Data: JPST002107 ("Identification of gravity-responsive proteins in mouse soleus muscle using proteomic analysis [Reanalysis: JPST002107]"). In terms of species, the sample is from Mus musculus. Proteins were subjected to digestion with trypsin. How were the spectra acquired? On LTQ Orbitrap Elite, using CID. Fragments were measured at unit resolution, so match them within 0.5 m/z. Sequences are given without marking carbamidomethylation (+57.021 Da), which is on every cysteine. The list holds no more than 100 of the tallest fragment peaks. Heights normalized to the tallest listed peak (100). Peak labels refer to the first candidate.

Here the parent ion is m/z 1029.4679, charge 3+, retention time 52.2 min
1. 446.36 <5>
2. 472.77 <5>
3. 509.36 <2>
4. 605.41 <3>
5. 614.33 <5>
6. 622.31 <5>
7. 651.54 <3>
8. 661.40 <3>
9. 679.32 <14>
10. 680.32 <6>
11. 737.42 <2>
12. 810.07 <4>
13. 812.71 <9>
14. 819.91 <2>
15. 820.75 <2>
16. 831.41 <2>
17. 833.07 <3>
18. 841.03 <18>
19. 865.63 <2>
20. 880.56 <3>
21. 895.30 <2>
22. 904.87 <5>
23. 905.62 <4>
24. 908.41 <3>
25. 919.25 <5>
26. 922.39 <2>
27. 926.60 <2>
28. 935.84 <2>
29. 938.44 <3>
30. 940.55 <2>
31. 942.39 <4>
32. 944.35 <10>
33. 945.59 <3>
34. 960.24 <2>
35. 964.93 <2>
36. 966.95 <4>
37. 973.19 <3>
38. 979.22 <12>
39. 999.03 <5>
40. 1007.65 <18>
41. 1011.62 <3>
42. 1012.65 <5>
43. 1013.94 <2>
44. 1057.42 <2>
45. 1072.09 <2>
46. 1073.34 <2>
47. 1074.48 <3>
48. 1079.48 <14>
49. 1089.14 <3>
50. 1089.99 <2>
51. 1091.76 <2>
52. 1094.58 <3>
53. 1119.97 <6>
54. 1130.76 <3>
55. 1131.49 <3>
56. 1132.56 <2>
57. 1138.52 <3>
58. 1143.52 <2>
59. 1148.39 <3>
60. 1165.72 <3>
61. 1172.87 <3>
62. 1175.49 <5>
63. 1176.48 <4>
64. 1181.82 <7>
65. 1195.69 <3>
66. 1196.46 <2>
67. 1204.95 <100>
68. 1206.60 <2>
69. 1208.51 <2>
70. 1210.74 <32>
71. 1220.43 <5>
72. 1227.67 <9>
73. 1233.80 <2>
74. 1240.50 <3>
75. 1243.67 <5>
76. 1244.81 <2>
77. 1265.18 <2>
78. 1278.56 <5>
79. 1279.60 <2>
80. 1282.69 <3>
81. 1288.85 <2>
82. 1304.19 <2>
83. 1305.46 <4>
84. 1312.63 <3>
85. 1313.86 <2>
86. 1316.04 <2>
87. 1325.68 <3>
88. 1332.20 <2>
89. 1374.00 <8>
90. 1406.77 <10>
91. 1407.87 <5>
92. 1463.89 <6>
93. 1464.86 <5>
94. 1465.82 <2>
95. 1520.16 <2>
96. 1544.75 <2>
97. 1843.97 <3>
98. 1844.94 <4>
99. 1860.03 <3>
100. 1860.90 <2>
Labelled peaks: 944.35 [y10] | 1227.67 [y13 +PGE] | 812.71 [y17^2] | 841.03 [y18^2 +G] | 1204.95 [y25^2] | 679.32 [b8] | 1074.48 [b12] | 1131.49 [b13 +G] | 1278.56 [b14 +F] | 1406.77 [b15 +Q] | 1463.89 [b16 +G] | 1860.03 [b20] | 979.22 [b21^2 +P] | 1007.65 [b22^2 +G] | 1210.74 [y13-NH3] | 661.40 [b8-H2O] | 680.32 [b8 13C] | 1132.56 [b13 13C] | 1279.60 [b14 13C] | 1407.87 [b15 13C] | 1464.86 [b16 13C] | 1860.90 [b20 13C]
Interpretation: GLP(+15.99)GPP(+15.99)GAP(+15.99)GPQGFQGPP(+15.99)GEPGEP(+15.99)GGSGPM(+15.99)GPR
Match confidence: 0.15
Alternative assignments: GLP(+15.99)GPP(+15.99)GAP(+15.99)GPQGFQGPPGEP(+15.99)GEP(+15.99)GGSGP(+15.99)MGPR [0.10]; GLP(+15.99)GPP(+15.99)GAP(+15.99)GPQGFQGPP(+15.99)GEPGEP(+15.99)GGSGP(+15.99)MGPR [0.05]
Observed mass: 3085.382 Da